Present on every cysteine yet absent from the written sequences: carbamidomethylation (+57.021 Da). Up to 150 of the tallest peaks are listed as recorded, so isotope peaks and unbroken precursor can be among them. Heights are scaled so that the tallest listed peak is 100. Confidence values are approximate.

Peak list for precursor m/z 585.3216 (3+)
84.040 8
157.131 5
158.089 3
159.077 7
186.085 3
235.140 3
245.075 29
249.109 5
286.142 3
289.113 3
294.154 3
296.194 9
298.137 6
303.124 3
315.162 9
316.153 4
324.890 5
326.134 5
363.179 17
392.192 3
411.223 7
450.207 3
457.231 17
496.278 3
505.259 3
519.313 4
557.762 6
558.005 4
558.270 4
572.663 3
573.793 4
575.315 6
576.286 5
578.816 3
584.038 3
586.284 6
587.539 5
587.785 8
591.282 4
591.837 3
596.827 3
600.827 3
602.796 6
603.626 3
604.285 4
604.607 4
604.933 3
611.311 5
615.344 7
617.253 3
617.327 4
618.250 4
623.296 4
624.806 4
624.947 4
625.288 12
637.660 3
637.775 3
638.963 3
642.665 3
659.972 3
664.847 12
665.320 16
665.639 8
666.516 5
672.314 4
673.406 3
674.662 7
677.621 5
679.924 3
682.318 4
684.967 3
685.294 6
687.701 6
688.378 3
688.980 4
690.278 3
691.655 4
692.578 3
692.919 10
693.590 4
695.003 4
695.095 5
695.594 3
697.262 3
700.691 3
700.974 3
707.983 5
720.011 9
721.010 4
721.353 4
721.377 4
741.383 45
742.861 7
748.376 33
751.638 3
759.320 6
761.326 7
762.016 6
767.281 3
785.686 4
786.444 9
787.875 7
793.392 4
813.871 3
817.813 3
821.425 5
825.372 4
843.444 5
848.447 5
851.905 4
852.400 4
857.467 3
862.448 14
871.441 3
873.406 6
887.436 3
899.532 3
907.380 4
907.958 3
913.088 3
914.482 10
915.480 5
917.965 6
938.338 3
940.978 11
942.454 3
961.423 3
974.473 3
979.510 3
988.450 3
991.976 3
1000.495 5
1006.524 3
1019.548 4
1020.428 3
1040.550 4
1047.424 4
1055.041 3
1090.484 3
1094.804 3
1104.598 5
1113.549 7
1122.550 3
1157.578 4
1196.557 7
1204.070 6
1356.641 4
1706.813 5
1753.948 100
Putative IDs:
* ISLIGLDQAEVGHVFR - fairly confident, 90%
Modified residues: none
Molecular formula: C79H128N22O23
Theoretical neutral mass: 1752.9523 Da
Mass error: -5.3 ppm
Explained intensity: 16%
Cleavages seen: 5 of 15
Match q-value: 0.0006
Source protein: UPF0179 protein CPM_0157 (CPM_0157, A0A1N5SE91)
Precursor neutral mass: 1752.943 Da
Ion assignments:
m/z 296.194: b3-H2O
m/z 615.344: y5
m/z 843.444: y7
m/z 914.482: y8
m/z 915.480: y8 iso1
m/z 1040.550: b10
m/z 1157.578: y10
m/z 1753.948: precursor

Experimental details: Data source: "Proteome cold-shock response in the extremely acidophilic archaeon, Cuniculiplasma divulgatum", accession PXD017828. The biological material was derived from Cuniculiplasma divulgatum. The sample: strain: S5 (JCM 30642T); material: cells; medium: modified DSMZ medium 88. Proteolysis: trypsin.